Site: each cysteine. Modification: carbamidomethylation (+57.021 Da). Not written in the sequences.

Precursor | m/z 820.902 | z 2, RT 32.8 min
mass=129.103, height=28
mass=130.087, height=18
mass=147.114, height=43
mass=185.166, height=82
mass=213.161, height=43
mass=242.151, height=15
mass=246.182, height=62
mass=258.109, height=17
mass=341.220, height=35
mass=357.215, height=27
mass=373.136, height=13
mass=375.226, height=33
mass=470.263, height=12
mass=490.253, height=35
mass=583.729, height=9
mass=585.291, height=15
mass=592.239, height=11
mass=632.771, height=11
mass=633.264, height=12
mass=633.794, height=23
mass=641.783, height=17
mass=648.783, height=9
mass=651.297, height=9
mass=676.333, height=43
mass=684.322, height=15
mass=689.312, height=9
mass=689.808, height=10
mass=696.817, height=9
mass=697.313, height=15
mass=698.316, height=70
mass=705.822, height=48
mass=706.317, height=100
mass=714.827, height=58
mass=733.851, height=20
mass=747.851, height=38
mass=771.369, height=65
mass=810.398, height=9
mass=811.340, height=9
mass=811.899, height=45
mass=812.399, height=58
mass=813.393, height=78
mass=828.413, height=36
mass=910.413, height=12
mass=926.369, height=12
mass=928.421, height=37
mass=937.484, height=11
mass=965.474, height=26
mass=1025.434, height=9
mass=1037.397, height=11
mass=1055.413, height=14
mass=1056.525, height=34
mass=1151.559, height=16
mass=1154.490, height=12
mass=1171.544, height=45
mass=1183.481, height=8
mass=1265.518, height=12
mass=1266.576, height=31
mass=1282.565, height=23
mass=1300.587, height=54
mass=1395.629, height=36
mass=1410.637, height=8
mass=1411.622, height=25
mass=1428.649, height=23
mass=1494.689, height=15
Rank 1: VLQEDKDHWDEVK
Estimated confidence: almost certain, 99%
PTMs: none; Theoretical neutral mass: 1639.7842 Da; Backbone bonds with an ion: 12 of 12; Protein match: MAP kinase-activated protein kinase 3 (MAPKAPK3, Q16644); Protein positions: 320-332; Species: Homo sapiens; Order not shown by the fragments: none
Marked peaks:
y11-NH3^2: 706.317
a2: 185.166
y6: 813.393
b11^2: 698.316
y12^2: 771.369
y2: 246.182
precursor-H2O^2 iso1: 812.399
y11^2: 714.827
y10: 1300.587
y11-H2O^2: 705.822
precursor-H2O^2: 811.899
y9: 1171.544
y1: 147.114
y5: 676.333
b2: 213.161
b12^2: 747.851
y7: 928.421
b7: 828.413
b11: 1395.629
y4: 490.253
b3: 341.220
y8: 1056.525
y3: 375.226
b10: 1266.576
y1-H2O: 129.103
y3-H2O: 357.215
b8: 965.474
y11-NH3: 1411.622
y11: 1428.649
b10^2: 633.794
y10-H2O: 1282.565
y1-NH3: 130.087
internal QE: 258.109
b9: 1151.559
b12: 1494.689
internal LQ: 242.151
b5: 585.291
internal QED: 373.136
b4: 470.263
y7-H2O: 910.413
a8: 937.484
b11-NH3^2: 689.808
b7-H2O: 810.398
b11-H2O^2: 689.312
y11-H2O: 1410.637

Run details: The sample was prepared from Homo sapiens. The peptides result from digestion with trypsin. The peptide ions were fragmented by HCD.